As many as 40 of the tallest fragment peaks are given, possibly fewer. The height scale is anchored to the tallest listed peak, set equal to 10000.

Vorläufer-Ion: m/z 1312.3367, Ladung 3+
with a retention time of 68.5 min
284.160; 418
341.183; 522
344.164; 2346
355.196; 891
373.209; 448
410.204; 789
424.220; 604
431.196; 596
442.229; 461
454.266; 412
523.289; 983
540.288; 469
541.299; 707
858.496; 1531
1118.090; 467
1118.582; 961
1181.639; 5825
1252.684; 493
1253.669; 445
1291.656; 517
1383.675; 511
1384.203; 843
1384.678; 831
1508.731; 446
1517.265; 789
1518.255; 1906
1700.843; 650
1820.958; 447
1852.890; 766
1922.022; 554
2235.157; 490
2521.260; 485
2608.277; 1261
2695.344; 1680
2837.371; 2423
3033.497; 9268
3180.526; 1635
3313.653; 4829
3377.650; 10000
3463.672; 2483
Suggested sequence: VSATLSPVM[Oxidation]PVAASSNATPSETPSRDIAPPEPLSLEATK (confidence 90%)
Molecular formula: C169H280N44O61S | Calculated monoisotopic mass: 3933.9881 Da | Mass error: +0.0 ppm | Intensity explained: 61% | Backbone bonds with an ion: 14 of 38 | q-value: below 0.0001 | Protein: BTB domain-containing protein (SMACR_07310, A0A8S8ZHR1) | Location: 625-663 | Protein's organism: Sordaria macrospora | Observed mass: 3933.988 Da
Peak assignments:
858.496 y8+
1181.639 y11+
1252.684 y12+
1820.958 y17+
1922.022 y18+
2235.157 y21+
1118.090 y21++
2521.260 y24+
2608.277 y25+
2695.344 y26+
1383.675 y27++
2837.371 y28+
3033.497 y30+
1517.265 y30++
3180.526 y31+
3463.672 y34+
1700.843 b18+
1508.731 y30-NH3++
341.183 b4-H2O+
454.266 b5-H2O+
541.299 b6-H2O+
284.160 internal SPV
344.164 internal PVM[Oxidation]
373.209 internal SATL
431.196 internal SPVM[Oxidation]
1118.582 y21++ 13C

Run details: In terms of species, the sample is from Sordaria macrospora. Experimental condition: strain: R19027 (wild type); genotype: wild type; genome: PRJNA391581; material: mycelium; time: 7 days; medium: BMM liquid medium; method: trypsin digestion, pH 8. Peptides were produced with trypsin as the protease.